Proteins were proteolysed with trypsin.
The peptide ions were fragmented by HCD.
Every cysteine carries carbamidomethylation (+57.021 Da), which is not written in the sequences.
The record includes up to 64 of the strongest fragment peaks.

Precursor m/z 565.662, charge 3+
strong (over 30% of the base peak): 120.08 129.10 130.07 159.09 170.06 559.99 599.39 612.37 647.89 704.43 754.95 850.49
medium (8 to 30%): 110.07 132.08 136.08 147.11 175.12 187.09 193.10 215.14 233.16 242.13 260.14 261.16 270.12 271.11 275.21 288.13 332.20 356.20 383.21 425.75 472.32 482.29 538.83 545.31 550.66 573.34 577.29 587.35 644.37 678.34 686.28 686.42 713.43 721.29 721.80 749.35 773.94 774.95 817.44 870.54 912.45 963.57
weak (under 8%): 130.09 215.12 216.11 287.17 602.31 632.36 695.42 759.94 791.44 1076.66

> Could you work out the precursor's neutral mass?
Using (m/z − 1.00728) × 3, the mass is 1693.964 Da.

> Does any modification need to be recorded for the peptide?
No reportable modification.

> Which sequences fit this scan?
WTLAFLLHNPQVKK (99%)

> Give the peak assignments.
immonium H = 110.07; immonium F = 120.08; y1-H2O = 129.10; y1-NH3 = 130.09; y1 = 147.11; immonium W = 159.09; int(TL) = 215.14; int(FL-CO) = 233.16; a2 = 260.14; int(FL) = 261.16; b2-H2O = 270.12; y2 = 275.21; b2 = 288.13; int(LAF) = 332.20; b3-H2O = 383.21; y7++ = 425.75; y8++ = 482.29; y9++ = 538.83; prec-NH3+++ = 559.99; y5 = 599.39; y10++ = 612.37; y11++ = 647.89; y12++ = 704.43; y6 = 713.43; y13++ = 754.95; y7 = 850.49; y8 = 963.57; y9 = 1076.66

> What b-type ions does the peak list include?
b2.

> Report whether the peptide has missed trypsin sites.
It contains 1, located after K13.

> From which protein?
Steroid 17-alpha-hydroxylase/17,20 lyase (CYP17A1, P05093), residues 313 to 326.